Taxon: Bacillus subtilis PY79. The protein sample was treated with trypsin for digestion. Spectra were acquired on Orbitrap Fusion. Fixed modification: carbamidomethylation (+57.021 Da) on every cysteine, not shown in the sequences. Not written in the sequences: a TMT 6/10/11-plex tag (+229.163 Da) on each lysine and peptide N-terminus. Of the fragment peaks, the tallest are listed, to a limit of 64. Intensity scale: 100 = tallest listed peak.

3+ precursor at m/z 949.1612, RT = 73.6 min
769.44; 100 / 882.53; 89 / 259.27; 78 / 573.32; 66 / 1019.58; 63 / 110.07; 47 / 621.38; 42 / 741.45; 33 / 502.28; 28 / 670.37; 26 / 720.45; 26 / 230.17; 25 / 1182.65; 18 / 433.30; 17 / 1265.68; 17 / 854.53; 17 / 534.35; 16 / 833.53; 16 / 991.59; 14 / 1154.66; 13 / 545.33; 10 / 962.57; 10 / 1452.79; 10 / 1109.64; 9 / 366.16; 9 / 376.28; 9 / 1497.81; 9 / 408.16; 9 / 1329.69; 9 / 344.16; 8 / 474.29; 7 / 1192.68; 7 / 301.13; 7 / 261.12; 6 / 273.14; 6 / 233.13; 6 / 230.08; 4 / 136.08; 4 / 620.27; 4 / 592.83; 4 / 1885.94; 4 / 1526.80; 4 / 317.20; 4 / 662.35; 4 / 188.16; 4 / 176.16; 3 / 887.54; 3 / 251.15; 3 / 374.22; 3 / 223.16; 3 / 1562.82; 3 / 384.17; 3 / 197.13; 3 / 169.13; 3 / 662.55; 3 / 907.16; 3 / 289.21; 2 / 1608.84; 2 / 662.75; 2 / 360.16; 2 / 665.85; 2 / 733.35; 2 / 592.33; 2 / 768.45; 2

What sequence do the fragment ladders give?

Precursor at m/z 949.1612 and 3+, hence neutral mass 2844.462 Da.

Start at 19.018 (water plus a proton) and follow the y series from the C-terminus:
y1 376.28: +357.26 = K(+229.16)
y2 433.30: +57.02 = G
y3 534.35: +101.05 = T
y4 621.38: +87.03 = S
y5 720.45: +99.07 = V
y6 833.53: +113.08 = L/I
y7 962.57: +129.04 = E
y8 1109.64: +147.07 = F
Mass difference, last y ion to MH+: 1735.83 = a gap of unknown composition

b ions, from the N-terminus, starting at a proton (1.007):
b1 317.20: +316.19 = S with the terminal +229.16
b2 374.22: +57.02 = G
b3 502.28: +128.06 = Q
b4 573.32: +71.04 = A
b5 670.37: +97.05 = P
b6 769.44: +99.07 = V
b7 882.53: +113.09 = L/I
b8 1019.58: +137.05 = H
b9 1182.65: +163.07 = Y
b10 1329.69: +147.04 = M(+15.99)

From b 1329.69, y 1109.64 and the neutral mass: 407.15 = a gap of unknown composition

Result: SGQAPVLHYM(+15.99)<407.15>FELVSTGK, incomplete where a mass is shown. L = Leu or Ile.

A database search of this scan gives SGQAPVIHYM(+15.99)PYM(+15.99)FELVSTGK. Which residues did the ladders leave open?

407.15 = PYM(+15.99) (calculated 407.151)
The whole peptide comes to 2844.460 Da, against 2844.462 measured.

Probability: 0.99
Peak labels: y1 376.28, y2 433.30, y3 534.35, y4 621.38, y5 720.45, y6 833.53, y7 962.57, y8 1109.64, b1 317.20, b2 374.22, b3 502.28, b4 573.32, b5 670.37, b6 769.44, b7 882.53, b8 1019.58, b9 1182.65, b10 1329.69, y9-CH4SO 1192.68, y11-CH4SO 1452.79, b10-CH4SO 1265.68, a1 289.21, a3 474.29, a4 545.33, a6 741.45, a7 854.53, a8 991.59, a9 1154.66, internal PV-CO 169.13, internal PV 197.13, internal IH-CO 223.16, internal PY-CO 233.13, internal IH 251.15, internal PY 261.12, internal HY-CO 273.14, internal HY 301.13, internal YM(+15.99)P 408.16, immonium H 110.07, immonium Y 136.08, tag ion 230.17